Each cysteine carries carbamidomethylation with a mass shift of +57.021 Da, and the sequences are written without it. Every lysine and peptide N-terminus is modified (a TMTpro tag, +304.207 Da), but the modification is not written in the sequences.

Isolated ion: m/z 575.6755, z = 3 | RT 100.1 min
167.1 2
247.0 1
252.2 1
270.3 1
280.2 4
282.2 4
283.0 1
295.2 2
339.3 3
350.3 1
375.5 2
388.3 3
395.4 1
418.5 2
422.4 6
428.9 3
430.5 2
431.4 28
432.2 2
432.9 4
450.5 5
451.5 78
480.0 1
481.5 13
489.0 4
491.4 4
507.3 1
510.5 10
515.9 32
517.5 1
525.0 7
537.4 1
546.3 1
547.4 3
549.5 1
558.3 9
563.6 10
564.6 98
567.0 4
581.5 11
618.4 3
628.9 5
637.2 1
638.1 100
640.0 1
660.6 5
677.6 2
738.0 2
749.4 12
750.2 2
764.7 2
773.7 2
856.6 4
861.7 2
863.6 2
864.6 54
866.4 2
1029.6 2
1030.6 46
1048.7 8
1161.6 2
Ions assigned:
638.1 → b(9)^2
564.6 → y(2)
451.5 → y(1)
864.6 → b(5)
1030.6 → b(7)-H2O
515.9 → b(7)-H2O^2
431.4 → y(5)^2
481.5 → b(6)^2
749.4 → b(4)
581.5 → b(8)^2
1048.7 → b(7)
525.0 → b(7)^2
422.4 → y(5)-H2O^2
660.6 → y(3)-NH3
628.9 → b(9)-H2O^2
432.9 → b(5)^2
489.0 → y(6)^2
618.4 → b(3)
547.4 → b(2)
339.3 → y(3)^2
1161.6 → b(8)
764.7 → y(4)
677.6 → y(3)
750.2 → b(4)+i
418.5 → b(1)
ID: IEAMDPSILK
Match probability: 0.99
Other possibilities: none
Calculated mass: 1724.0039 Da
Intensity explained: 84%
Backbone bonds with an ion: 9 of 9
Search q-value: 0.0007
Protein match: Vesicle-fusing ATPase (Nsf, P46460)
Cleavage: one end was not made by the enzyme

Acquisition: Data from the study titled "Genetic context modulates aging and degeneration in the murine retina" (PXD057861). Organism(s): Mus musculus. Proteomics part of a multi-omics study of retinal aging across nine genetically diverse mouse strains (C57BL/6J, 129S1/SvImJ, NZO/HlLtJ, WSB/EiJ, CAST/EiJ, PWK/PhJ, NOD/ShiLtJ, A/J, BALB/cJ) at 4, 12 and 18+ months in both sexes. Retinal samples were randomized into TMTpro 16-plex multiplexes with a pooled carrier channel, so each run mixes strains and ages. Recorded for this sample: material: retina; mixed conditions: nine mouse strains at 4, 12 and 18 months, both sexes, plus pooled carrier channel. Peptides were generated by digestion with trypsin. The instrument in this experiment was Orbitrap Eclipse; ions were fragmented by CID. Fragment tolerance: 0.5 m/z.